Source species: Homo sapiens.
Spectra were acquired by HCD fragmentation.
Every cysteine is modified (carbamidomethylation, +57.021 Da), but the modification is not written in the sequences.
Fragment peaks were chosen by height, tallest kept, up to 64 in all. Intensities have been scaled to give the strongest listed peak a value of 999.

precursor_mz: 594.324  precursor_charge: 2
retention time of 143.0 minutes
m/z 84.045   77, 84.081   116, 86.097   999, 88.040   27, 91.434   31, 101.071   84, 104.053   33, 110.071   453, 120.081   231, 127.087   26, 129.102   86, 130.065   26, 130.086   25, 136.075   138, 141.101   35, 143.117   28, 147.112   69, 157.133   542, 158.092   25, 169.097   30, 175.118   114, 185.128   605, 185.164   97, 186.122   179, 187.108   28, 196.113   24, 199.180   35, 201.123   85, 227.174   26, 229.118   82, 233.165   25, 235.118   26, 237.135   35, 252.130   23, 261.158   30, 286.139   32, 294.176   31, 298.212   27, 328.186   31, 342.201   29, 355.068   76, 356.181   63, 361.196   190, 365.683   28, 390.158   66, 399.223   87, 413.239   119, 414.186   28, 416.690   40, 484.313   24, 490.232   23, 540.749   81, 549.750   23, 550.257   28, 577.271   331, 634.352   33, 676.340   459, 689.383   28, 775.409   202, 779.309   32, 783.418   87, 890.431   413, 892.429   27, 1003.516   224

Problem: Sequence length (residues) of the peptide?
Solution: 10 residues long.

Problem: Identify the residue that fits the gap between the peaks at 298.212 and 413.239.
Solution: The gap equals 115.027 and corresponds to aspartate (D), which has a residue mass of 115.027.

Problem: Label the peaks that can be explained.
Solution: 175.118 [y_1 +R], 361.196 [y_2 +W], 577.271 [y_4 +SE], 676.340 [y_5 +V], 775.409 [y_6 +V], 890.431 [y_7 +D], 1003.516 [y_8 +L], 185.128 [b_2 +AL], 298.212 [b_3 +L], 413.239 [b_4 +D], 158.092 [y_1-NH3], 157.133 [a_2], 169.097 [internal VS-H2O], 187.108 [internal VS], 199.180 [internal LL-CO], 201.123 [internal LD-CO], 227.174 [internal LL], 229.118 [internal LD], 328.186 [internal LDV], 342.201 [internal LLD], 84.045 [imm(E-H2O)], 86.097 [imm(L/I)], 88.040 [imm(D)]

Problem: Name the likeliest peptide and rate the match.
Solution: ALLDVVSEWR
Confidence: 99%

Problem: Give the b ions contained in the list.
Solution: b2, b3 and b4.

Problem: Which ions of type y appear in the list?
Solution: y1, y2, y4, y5, y6, y7 and y8.

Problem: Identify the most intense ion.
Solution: The signal at m/z 86.097 is annotated imm(L/I): the immonium ion of leucine or isoleucine.